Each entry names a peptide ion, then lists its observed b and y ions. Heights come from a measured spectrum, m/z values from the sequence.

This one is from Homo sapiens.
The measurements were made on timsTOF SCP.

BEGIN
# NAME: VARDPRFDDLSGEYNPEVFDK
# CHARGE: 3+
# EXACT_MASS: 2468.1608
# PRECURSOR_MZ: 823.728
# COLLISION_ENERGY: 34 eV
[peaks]
- 327.214 | 71.9 b3
- 442.241 | 62.5 b4
- 508.277 | 59.4 y4
- 729.852 | 85.4 b13^2+
- 868.405 | 100.0 b15^2+
- 957.490 | 9.4 b8
- 1014.471 | 74.0 y17^2+
END

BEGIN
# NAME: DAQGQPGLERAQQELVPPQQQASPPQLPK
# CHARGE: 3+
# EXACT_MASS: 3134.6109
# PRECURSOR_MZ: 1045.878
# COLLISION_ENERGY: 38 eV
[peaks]
- 679.414 | 52.6 y6
- 708.386 | 86.2 y13^2+
- 754.858 | 85.4 b14^2+
- 811.400 | 100.0 b15^2+
- 860.934 | 87.9 b16^2+
- 1022.016 | 31.9 b19^2+
- 1052.512 | 46.6 b10
END

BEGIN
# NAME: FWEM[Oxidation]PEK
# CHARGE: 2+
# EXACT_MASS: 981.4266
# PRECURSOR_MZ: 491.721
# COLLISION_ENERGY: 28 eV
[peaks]
- 276.155 | 25.2 y2
- 373.208 | 100.0 y3
- 463.198 | 18.8 b3
- 520.244 | 45.2 y4
- 610.233 | 25.9 b4
- 649.286 | 60.9 y5
- 707.286 | 15.7 b5
- 835.365 | 30.8 y6
END

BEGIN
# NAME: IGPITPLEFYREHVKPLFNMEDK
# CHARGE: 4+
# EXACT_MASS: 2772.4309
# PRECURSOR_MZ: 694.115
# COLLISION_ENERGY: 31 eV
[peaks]
- 262.140 | 49.8 y2
- 391.182 | 47.3 y3
- 482.297 | 15.9 b5
- 497.239 | 100.0 y8^2+
- 561.287 | 60.2 y9^2+
- 636.266 | 48.3 y5
- 783.334 | 4.5 y6
- 826.943 | 9.5 b14^2+
- 890.991 | 40.3 b15^2+
- 993.471 | 31.3 y8
- 1041.509 | 62.2 y16^2+
- 1121.566 | 5.5 y9
- 1146.578 | 65.2 y18^2+
END

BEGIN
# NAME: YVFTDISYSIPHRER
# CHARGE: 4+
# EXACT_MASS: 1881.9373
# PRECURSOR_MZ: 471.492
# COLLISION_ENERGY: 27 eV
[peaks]
- 347.691 | 100.0 y5^2+
- 410.207 | 35.6 b3
- 447.749 | 52.4 y7^2+
- 460.263 | 19.1 y3
- 511.255 | 18.7 b4
- 529.281 | 49.8 y8^2+
- 572.797 | 45.3 y9^2+
- 597.322 | 34.4 y4
- 626.282 | 28.8 b5
- 629.339 | 54.3 y10^2+
- 686.852 | 28.8 y11^2+
- 694.374 | 21.7 y5
- 860.444 | 18.0 y14^2+
END

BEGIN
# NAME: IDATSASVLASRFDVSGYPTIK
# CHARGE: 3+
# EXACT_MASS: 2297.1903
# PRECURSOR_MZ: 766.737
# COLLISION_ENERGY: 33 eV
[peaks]
- 229.118 | 23.1 b2
- 300.155 | 28.6 b3
- 383.211 | 22.2 y7^2+
- 401.203 | 50.8 b4
- 458.297 | 35.6 y4
- 488.235 | 22.8 b5
- 559.272 | 42.3 b6
- 621.361 | 16.4 y5
- 641.843 | 22.5 y11^2+
- 646.304 | 25.2 b7
- 678.382 | 33.4 y6
- 685.359 | 27.7 y12^2+
- 717.865 | 24.3 b14^2+
- 720.878 | 42.6 y13^2+
- 745.373 | 48.3 b8
- 765.414 | 57.5 y7
- 767.399 | 100.0 b15^2+
- 777.420 | 72.4 y14^2+
- 810.915 | 21.0 b16^2+
- 826.954 | 50.4 y15^2+
- 858.457 | 10.9 b9
- 864.483 | 21.0 y8
- 870.470 | 55.9 y16^2+
- 905.989 | 23.7 y17^2+
- 929.494 | 23.7 b10
- 949.505 | 55.0 y18^2+
- 1000.028 | 39.8 y19^2+
- 1016.526 | 15.8 b11
- 1035.547 | 61.4 y20^2+
- 1093.060 | 45.3 y21^2+
- 1126.578 | 20.7 y10
END

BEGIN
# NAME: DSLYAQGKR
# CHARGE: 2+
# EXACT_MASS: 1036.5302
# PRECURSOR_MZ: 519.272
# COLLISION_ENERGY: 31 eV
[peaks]
- 316.150 | 46.8 b3
- 360.235 | 58.0 y3
- 479.214 | 27.9 b4
- 488.294 | 82.0 y4
- 550.251 | 14.2 b5
- 559.331 | 70.0 y5
- 722.394 | 100.0 y6
- 735.331 | 33.9 b7
- 835.478 | 29.6 y7
- 922.510 | 24.9 y8
END

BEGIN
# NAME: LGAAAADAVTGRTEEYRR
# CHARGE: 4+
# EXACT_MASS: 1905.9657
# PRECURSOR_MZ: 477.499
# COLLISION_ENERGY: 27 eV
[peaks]
- 242.150 | 39.3 b3
- 427.212 | 39.3 y6^2+
- 494.283 | 26.3 y3
- 533.773 | 47.3 y8^2+
- 584.297 | 61.2 y9^2+
- 633.831 | 32.2 y10^2+
- 669.350 | 100.0 y11^2+
- 726.863 | 51.3 y12^2+
- 762.382 | 67.4 y13^2+
- 788.884 | 49.1 b16^2+
- 797.900 | 48.7 y14^2+
- 833.419 | 48.2 y15^2+
END

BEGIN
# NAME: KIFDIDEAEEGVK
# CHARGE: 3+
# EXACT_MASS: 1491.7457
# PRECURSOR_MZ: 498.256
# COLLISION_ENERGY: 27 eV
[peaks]
- 246.181 | 11.4 y2
- 303.203 | 50.5 y3
- 389.255 | 30.3 b3
- 432.245 | 42.5 y4
- 504.282 | 32.1 b4
- 561.288 | 100.0 y5
- 617.366 | 47.0 b5
- 632.325 | 64.4 y6
- 732.393 | 36.6 b6
- 761.368 | 22.1 y7
- 861.435 | 18.9 b7
- 876.395 | 14.7 y8
- 932.472 | 15.2 b8
END

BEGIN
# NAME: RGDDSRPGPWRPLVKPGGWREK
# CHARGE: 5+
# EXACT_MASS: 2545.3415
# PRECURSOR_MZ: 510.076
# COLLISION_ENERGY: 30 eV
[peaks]
- 329.157 | 54.9 b3
- 344.162 | 100.0 b6^2+
- 415.219 | 72.5 y7^2+
- 444.184 | 62.6 b4
- 479.267 | 54.4 y8^2+
- 531.216 | 28.6 b5
- 562.765 | 66.5 b10^2+
- 618.336 | 28.6 y4
- 675.357 | 33.0 y5
- 732.379 | 64.3 y6
- 829.432 | 40.1 y7
- 1056.595 | 29.7 y9
END

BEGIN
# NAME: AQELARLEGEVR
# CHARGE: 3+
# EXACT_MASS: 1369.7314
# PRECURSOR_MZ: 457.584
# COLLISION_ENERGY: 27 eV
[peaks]
- 274.187 | 48.6 y2
- 329.146 | 51.4 b3
- 456.251 | 58.5 b8^2+
- 460.251 | 41.0 y4
- 465.262 | 100.0 y8^2+
- 521.804 | 85.8 y9^2+
- 586.325 | 68.8 y10^2+
- 589.294 | 41.5 y5
- 650.354 | 53.3 y11^2+
- 669.368 | 34.0 b6
END

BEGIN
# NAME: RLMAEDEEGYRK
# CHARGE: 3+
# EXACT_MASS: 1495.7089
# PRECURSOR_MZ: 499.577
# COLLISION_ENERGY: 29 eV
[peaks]
- 262.153 | 43.4 y4^2+
- 270.192 | 59.2 b2
- 303.214 | 27.6 y2
- 326.674 | 7.7 y5^2+
- 358.673 | 25.7 b6^2+
- 391.196 | 100.0 y6^2+
- 401.233 | 46.7 b3
- 423.195 | 48.5 b7^2+
- 466.277 | 44.1 y3
- 472.270 | 33.8 b4
- 513.230 | 16.9 y8^2+
- 523.299 | 29.1 y4
- 601.313 | 70.9 b5
- 652.341 | 61.0 y5
- 675.809 | 22.1 b11^2+
- 716.340 | 28.7 b6
- 781.384 | 20.2 y6
- 845.382 | 22.8 b7
- 896.411 | 29.8 y7
- 974.425 | 13.2 b8
- 1025.453 | 3.7 y8
- 1031.446 | 27.9 b9
- 1096.491 | 18.8 y9
END

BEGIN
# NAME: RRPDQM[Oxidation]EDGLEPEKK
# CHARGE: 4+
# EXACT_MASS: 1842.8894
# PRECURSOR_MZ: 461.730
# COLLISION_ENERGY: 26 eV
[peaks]
- 275.208 | 43.2 y2
- 400.695 | 74.3 b6^2+
- 404.250 | 42.6 y3
- 465.217 | 60.2 b7^2+
- 501.303 | 46.6 y4
- 522.730 | 59.5 b8^2+
- 525.289 | 83.8 b4
- 551.241 | 100.0 b9^2+
- 607.783 | 81.1 b10^2+
- 630.346 | 81.7 y5
- 660.311 | 48.7 y11^2+
- 672.304 | 49.3 b11^2+
END